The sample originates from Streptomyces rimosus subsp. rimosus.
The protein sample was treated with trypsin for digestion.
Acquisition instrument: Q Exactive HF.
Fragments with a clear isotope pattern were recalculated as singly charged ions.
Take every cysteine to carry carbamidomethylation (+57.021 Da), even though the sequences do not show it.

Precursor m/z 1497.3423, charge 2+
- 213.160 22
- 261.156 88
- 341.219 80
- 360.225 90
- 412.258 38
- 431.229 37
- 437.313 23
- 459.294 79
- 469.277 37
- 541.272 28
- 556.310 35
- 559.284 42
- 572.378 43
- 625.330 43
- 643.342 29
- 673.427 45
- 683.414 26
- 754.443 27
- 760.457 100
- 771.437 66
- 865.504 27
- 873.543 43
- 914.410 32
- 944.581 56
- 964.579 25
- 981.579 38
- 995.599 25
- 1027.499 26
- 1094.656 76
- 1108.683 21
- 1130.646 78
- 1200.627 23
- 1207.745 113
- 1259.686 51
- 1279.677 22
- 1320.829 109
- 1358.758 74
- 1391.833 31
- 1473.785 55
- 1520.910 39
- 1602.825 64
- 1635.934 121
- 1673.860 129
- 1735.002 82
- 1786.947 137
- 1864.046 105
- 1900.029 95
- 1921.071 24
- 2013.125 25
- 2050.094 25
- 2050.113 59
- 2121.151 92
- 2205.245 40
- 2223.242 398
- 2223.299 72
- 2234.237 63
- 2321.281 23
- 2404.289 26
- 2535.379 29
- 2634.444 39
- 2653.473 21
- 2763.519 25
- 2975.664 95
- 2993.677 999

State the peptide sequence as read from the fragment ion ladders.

The precursor ion at m/z 1497.3423 carries charge 2+, so its neutral mass is 2992.670 Da.

Take water plus a proton (19.018) as the start and read the y series from the C-terminus:
y2 261.156: +242.138 = a gap consistent with E + L/I, or K + N
y3 360.225: +99.069 = V
y4 459.294: +99.069 = V
y5 572.378: +113.084 = L/I
y6 673.427: +101.049 = T
y7 760.457: +87.030 = S
y8 873.543: +113.086 = L/I
y9 944.581: +71.038 = A
y? 1130.646: +186.065 = a gap consistent with W, or A + D, or E + G
y? 1259.686: +129.040 = E
y? 1358.758: +99.072 = V
y? 1473.785: +115.027 = D
y? 1602.825: +129.040 = E
y? 1673.860: +71.035 = A
y? 1786.947: +113.087 = L/I
y? 1900.029: +113.082 = L/I
y? 2013.125: +113.096 = L/I
y? 2223.242: +210.117 = a gap consistent with L/I + P
y? 2653.473: +430.231 = an unread stretch
Last y -> MH+ (whole peptide): 340.20 = an unread stretch

The b-ion series, read from the N-terminus, with a start of 1.007 (one proton):
b2 213.160: +212.153 = a gap consistent with L/I + V
b3 341.219: +128.059 = Q
b4 412.258: +71.039 = A
b5 469.277: +57.019 = G
b6 556.310: +87.033 = S
b7 643.342: +87.032 = S
b8 771.437: +128.095 = K
b10 981.579: +210.142 = a gap consistent with L/I + P
b11 1094.656: +113.077 = L/I
b12 1207.745: +113.089 = L/I
b13 1320.829: +113.084 = L/I
b15 1520.910: +200.081 = a gap consistent with A + E
b16 1635.934: +115.024 = D
b17 1735.002: +99.068 = V
b18 1864.046: +129.044 = E
b19 1921.071: +57.025 = G
b20 2050.113: +129.042 = E
b21 2121.151: +71.038 = A
b22 2234.237: +113.086 = L/I
b23 2321.281: +87.044 = S

Partial sequence: [gap 212.153]QAGSSK[gap 210.142]LLLAEDVEGEALSTLVV[gap 242.138]. L stands for leucine or isoleucine, which have the same mass.

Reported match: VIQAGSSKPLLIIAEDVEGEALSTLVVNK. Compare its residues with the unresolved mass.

212.153: VI, 212.152 by calculation
210.142: PL, 210.137 by calculation
242.138: NK, 242.138 by calculation
Peptide mass: 2992.670 Da (calculated).

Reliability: 0.99
Labelled peaks:
* 213.160 = b_2
* 261.156 = y_2
* 341.219 = b_3
* 360.225 = y_3
* 412.258 = b_4
* 437.313 = internal-PLLI
* 459.294 = y_4
* 469.277 = b_5
* 556.310 = b_6
* 572.378 = y_5
* 625.330 = b_7-H2O
* 643.342 = b_7
* 673.427 = y_6
* 760.457 = y_7
* 771.437 = b_8
* 873.543 = y_8
* 944.581 = y_9
* 981.579 = b_10
* 1094.656 = b_11
* 1130.646 = y_11
* 1207.745 = b_12
* 1259.686 = y_12
* 1320.829 = b_13
* 1358.758 = y_13
* 1473.785 = y_14
* 1520.910 = b_15
* 1602.825 = y_15
* 1635.934 = b_16
* 1673.860 = y_16
* 1735.002 = b_17
* 1786.947 = y_17
* 1864.046 = b_18
* 1900.029 = y_18
* 1921.071 = b_19
* 2013.125 = y_19
* 2050.113 = b_20
* 2121.151 = b_21
* 2205.245 = y_21-H2O
* 2223.242 = y_21
* 2234.237 = b_22
* 2321.281 = b_23
* 2404.289 = b_24-H2O
* 2535.379 = b_25
* 2634.444 = b_26
* 2653.473 = y_26
* 2763.519 = y_27-H2O
* 2993.677 = precursor